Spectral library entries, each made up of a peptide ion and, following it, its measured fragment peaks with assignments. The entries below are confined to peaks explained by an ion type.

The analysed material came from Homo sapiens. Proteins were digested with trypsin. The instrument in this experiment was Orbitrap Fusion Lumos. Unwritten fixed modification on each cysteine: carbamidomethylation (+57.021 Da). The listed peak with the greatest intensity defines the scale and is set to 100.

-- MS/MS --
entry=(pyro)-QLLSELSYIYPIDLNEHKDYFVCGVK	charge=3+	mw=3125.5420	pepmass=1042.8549
m/z | Relative intensity | annotation
1933.947 | 17 | y(16)
1723.811 | 7 | y(14)
1608.785 | 8 | y(13)
1495.700 | 11 | y(12)
1287.641 | 17 | y(21)²⁺+i
1287.142 | 9 | y(21)²⁺
1252.616 | 10 | y(10)
1230.599 | 26 | y(20)²⁺
1222.092 | 4 | y(20)-NH3²⁺
1187.081 | 20 | y(19)²⁺
1115.556 | 10 | y(9)
1106.052 | 35 | y(18)²⁺+i
1105.551 | 22 | y(18)²⁺
1049.009 | 61 | y(17)²⁺
1040.003 | 6 | y(17)-H2O²⁺
987.460 | 15 | y(8)
967.477 | 100 | y(16)²⁺
958.967 | 9 | y(16)-NH3²⁺
899.451 | 10 | b(8)-H2O
872.434 | 11 | y(7)
862.409 | 10 | y(14)²⁺
804.895 | 9 | y(13)²⁺
754.398 | 7 | b(7)
736.388 | 21 | b(7)-H2O
709.371 | 8 | y(6)
667.366 | 17 | b(6)
562.301 | 8 | y(5)
554.281 | 27 | b(5)
536.271 | 56 | b(5)-H2O
489.234 | 5 | int. YPID
463.233 | 21 | y(4)
425.239 | 19 | b(4)
407.228 | 41 | b(4)-H2O
397.244 | 5 | a(4)
364.186 | 19 | int. LSY
346.175 | 10 | int. LSY-H2O
338.207 | 49 | b(3)
330.166 | 22 | int. LSE
326.171 | 10 | int. PID
312.155 | 11 | int. LSE-H2O
310.212 | 5 | a(3)
303.202 | 8 | y(3)
277.154 | 9 | int. YI
251.102 | 13 | int. SY
249.159 | 10 | int. YI-CO
217.081 | 22 | int. SE
201.123 | 7 | int. LS
199.071 | 38 | int. SE-H2O
197.128 | 5 | a(2)
183.112 | 8 | int. LS-H2O
136.075 | 10 | imm(Y)
Probability correct: 99%

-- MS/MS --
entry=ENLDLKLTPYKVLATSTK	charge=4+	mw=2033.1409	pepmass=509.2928
m/z | Relative intensity | annotation
1107.641 | 8 | y(10)
1010.590 | 9 | y(9)
847.527 | 32 | y(8)
808.460 | 13 | b(7)-H2O
725.438 | 19 | y(13)²⁺
719.431 | 48 | y(7)
620.362 | 55 | y(6)
605.351 | 16 | y(11)²⁺+i
604.850 | 12 | y(11)²⁺
597.694 | 16 | y(16)³⁺
567.279 | 9 | b(5)-H2O
560.332 | 16 | y(15)³⁺+i
559.999 | 11 | y(15)³⁺
554.325 | 62 | y(10)²⁺
507.278 | 38 | y(5)
505.798 | 10 | y(9)²⁺
488.288 | 8 | int. PYKV
483.962 | 8 | y(13)³⁺
454.194 | 31 | b(4)-H2O
436.241 | 21 | y(4)
424.267 | 10 | y(8)²⁺
389.219 | 14 | int. PYK
369.886 | 14 | y(10)³⁺
339.167 | 16 | b(3)-H2O
335.193 | 14 | y(3)
292.166 | 7 | int. YK
261.124 | 14 | int. PY
248.161 | 12 | y(2)
244.093 | 7 | b(2)
242.187 | 9 | int. LK
233.129 | 24 | int. PY-CO
229.118 | 6 | int. LD
226.082 | 17 | b(2)-H2O
201.123 | 12 | int. LD-CO
147.113 | 11 | y(1)
136.076 | 10 | imm(Y)
129.102 | 100 | y(1)-H2O
Probability correct: 99%